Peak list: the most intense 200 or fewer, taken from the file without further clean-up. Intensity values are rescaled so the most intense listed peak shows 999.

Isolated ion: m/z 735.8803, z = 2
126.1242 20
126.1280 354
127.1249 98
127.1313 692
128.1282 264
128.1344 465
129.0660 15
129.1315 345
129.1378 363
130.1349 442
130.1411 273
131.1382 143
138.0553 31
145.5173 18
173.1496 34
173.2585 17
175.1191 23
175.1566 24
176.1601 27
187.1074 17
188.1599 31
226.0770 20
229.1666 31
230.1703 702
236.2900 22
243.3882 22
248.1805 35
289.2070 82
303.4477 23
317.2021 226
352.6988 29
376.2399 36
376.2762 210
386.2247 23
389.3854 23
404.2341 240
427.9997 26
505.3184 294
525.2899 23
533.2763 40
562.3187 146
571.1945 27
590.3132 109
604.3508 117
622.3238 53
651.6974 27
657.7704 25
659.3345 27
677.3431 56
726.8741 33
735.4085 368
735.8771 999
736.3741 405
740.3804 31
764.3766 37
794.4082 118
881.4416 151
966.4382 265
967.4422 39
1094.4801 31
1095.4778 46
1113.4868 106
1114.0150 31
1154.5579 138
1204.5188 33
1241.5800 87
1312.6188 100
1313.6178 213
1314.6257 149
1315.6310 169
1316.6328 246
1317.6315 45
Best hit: [TMT6plex]-SSWSSSDEK[TMT6plex] - near certain
Modified residues: a TMT 6/10/11-plex tag on the N-terminus and a TMT 6/10/11-plex tag on K9 | Chemical formula: C57[13C]8H101N13[15N]2O23 | Monoisotopic mass: 1469.7404 Da | Protein: MYND-type zinc finger-containing chromatin reader ZMYND8 (ZMYND8, Q9ULU4) | Location: 1149-1157 | Protein's organism: Homo sapiens | Measured neutral mass: 1469.746 Da | Order not shown by the fragments: S6-D7
Assignments:
| m/z | ion |
|---|---|
| 126.12 | reporter ion |
| 126.13 | reporter ion |
| 127.12 | reporter ion |
| 127.13 | reporter ion |
| 128.13 | reporter ion |
| 128.13 | reporter ion |
| 129.13 | reporter ion |
| 129.14 | reporter ion |
| 130.13 | reporter ion |
| 130.14 | reporter ion |
| 131.14 | reporter ion |
| 230.17 | intact tag |
| 289.21 | a1 |
| 317.20 | b1 |
| 376.24 | a2 |
| 376.28 | y1 |
| 386.22 | b2-H2O |
| 404.23 | b2 |
| 505.32 | y2 |
| 562.32 | a3 |
| 590.31 | b3 |
| 659.33 | b4-H2O |
| 677.34 | b4 |
| 726.87 | precursor-H2O^2+ |
| 735.88 | precursor^2+ |
| 736.37 | precursor^2+ M+1 |
| 764.38 | b5 |
| 794.41 | y5 |
| 881.44 | y6 |
| 966.44 | b7 |
| 967.44 | b7 M+1 |
| 1095.48 | b8 |
| 1154.56 | y8 |

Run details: The biological material was derived from Homo sapiens. The peptides come from proteins digested with trypsin. Mass spectrometer: Q Exactive. Fragmentation method: HCD.